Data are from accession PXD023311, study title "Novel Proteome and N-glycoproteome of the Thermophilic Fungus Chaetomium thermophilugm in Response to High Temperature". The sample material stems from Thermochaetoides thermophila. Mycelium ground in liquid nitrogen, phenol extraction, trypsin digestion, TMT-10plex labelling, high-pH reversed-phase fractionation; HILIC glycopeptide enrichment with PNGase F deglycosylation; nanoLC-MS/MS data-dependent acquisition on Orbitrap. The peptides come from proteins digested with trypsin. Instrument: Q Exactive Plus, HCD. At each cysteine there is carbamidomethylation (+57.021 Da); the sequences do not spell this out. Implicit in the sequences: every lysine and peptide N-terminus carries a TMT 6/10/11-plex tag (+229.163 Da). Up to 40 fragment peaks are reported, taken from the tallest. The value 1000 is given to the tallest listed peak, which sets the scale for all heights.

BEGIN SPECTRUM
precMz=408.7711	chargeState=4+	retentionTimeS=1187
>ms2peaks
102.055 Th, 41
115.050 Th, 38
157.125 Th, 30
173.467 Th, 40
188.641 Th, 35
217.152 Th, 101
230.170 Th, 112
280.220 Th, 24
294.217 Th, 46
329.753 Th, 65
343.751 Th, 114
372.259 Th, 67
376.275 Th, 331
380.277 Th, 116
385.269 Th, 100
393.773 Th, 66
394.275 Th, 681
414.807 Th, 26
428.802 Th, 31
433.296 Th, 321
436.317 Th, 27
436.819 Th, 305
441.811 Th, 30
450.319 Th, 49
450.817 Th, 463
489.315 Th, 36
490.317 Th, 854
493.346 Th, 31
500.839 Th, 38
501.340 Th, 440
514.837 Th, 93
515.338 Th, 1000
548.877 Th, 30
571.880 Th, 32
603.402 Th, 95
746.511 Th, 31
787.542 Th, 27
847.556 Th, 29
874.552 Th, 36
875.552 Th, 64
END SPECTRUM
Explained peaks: 376.275 (y1); 188.641 (y1²⁺); 433.296 (y2); 217.152 (y2²⁺); 490.317 (y3); 603.402 (y4); 294.217 (b1²⁺); 343.751 (b2²⁺); 787.542 (b3); 394.275 (b3²⁺); 450.817 (b4²⁺); 515.338 (b5²⁺); 571.880 (b6²⁺); 385.269 (b3-H2O²⁺); 441.811 (b4-H2O²⁺); 115.050 (GG internal); 102.055 (imm(E)); 230.170 (intact tag)
Sequence: KVTLELGGK [0.99]
Chemical formula: C66[13C]12H137N14[15N]3O19 | Calculated mass: 1631.0590 Da | Explained intensity: 73% | Bonds covered: 8 of 8 | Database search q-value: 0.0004 | Source protein: aldehyde dehydrogenase (NAD(+)) (CTHT_0006570, G0RYG1) | Protein positions: 354-362 | Species: Chaetomium thermophilum | Precursor neutral mass: 1631.055 Da